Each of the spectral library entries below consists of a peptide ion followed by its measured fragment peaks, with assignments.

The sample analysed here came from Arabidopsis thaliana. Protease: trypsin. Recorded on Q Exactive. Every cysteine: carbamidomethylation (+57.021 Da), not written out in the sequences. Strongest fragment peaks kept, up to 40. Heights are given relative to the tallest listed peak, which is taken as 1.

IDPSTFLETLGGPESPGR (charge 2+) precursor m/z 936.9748
329.196=0.12 [y3]
416.235=0.12
433.208=0.06 [int. PSTF]
496.249=0.03
518.304=0.04
530.223=0.04
546.294=0.08 [int. PSTFL]
548.229=0.03
625.300=0.03 [y6-NH3]
642.326=0.18 [y6]
661.323=0.15 [b6]
675.340=0.08 [int. PSTFLE]
699.346=0.32 [y7]
721.865=0.04 [y14-H2O(2+)]
738.362=0.03 [y8-H2O]
756.371=0.92 [y8]
774.406=0.08 [b7]
776.384=0.05
790.365=0.06
804.903=0.03
813.913=0.09 [y16-H2O(2+)]
822.917=0.25 [y16(2+)]
869.452=0.37 [y9]
873.402=0.05
878.444=0.03
889.465=0.04
903.450=0.06 [b8]
970.499=0.68 [y10]
986.487=0.08 [b9-H2O]
1004.501=0.05 [b9]
1081.533=0.10 [y11-H2O]
1099.544=1.00 [y11]
1117.580=0.04 [b10]
1194.615=0.05 [y12-H2O]
1212.627=0.93 [y12]
1341.683=0.04 [y13-H2O]
1359.696=0.76 [y13]
1460.745=0.40 [y14]
1547.778=0.28 [y15]
1644.835=0.27 [y16]
How sure: almost certain

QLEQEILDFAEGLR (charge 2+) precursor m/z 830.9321
371.191=0.22 [b3]
467.497=0.08
482.228=0.10 [b4-NH3]
545.305=0.13 [y5]
583.620=0.09
692.368=0.43 [y6]
807.397=0.65 [y7]
821.931=0.79 [prec-H2O(2+)]
920.488=1.00 [y8]
1031.235=0.14
1033.571=0.76 [y9]
1121.654=0.20
1162.620=0.57 [y10]
1290.668=0.58 [y11]
1419.715=0.95 [y12]
1532.808=0.22 [y13]
1617.017=0.28
1687.845=0.27
How sure: almost certain